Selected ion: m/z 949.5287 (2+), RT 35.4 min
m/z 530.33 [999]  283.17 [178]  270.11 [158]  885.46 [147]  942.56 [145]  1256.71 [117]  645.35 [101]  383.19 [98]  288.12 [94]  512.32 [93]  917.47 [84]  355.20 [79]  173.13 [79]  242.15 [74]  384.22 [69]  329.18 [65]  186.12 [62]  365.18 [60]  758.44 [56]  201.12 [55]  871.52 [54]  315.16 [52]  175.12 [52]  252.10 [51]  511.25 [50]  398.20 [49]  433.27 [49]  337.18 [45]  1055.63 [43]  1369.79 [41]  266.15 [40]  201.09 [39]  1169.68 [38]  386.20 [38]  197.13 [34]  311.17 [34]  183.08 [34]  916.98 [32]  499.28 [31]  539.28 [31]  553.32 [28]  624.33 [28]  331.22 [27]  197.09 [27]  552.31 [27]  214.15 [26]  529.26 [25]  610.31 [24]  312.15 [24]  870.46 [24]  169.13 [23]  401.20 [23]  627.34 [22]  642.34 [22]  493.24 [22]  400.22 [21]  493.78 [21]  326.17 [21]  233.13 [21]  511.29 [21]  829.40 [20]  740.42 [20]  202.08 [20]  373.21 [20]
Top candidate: EASIQISNIALIDPK(+57.02)TK
Chance of being right: 0.50
Alternatives: EASIQISNIALIDPKTK(+57.02), probability 0.20
Fragment ions (first sequence):
mz,ion
173.13,int(SI-CO)
183.08,b2-H2O
201.09,b2
201.12,int(SI)
202.08,int(SN)
214.15,int(IQ-CO)
242.15,int(IQ)
270.11,b3-H2O
283.17,int(PK(+57.02))
288.12,b3
311.17,int(SIQ-H2O)
315.16,int(ISN)
326.17,int(IDP)
329.18,int(SIQ)
373.21,a4
383.19,b4-H2O
384.22,int(PK(+57.02)T)
386.20,int(SNIA)
398.20,int(DPK(+57.02))
400.22,int(ASIQ)
401.20,b4
433.27,y3
511.25,b5-H2O
511.29,int(IDPK(+57.02))
512.32,y4-H2O
529.26,b5
530.33,y4
624.33,b6-H2O
627.34,y5-H2O
642.34,b6
645.35,y5
740.42,y6-H2O
758.44,y6
871.52,y7
942.56,y8
1055.63,y9
1169.68,y10
1256.71,y11
1369.79,y12

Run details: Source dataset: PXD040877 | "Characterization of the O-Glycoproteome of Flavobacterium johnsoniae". Sample species: Flavobacterium johnsoniae UW101. Conditions of this sample: strain: UW101; material: soluble fraction; extract: SDS-PAGE gel bands, trypsin digest. Proteolysis was carried out with trypsin. Acquisition was done on Orbitrap Fusion Lumos.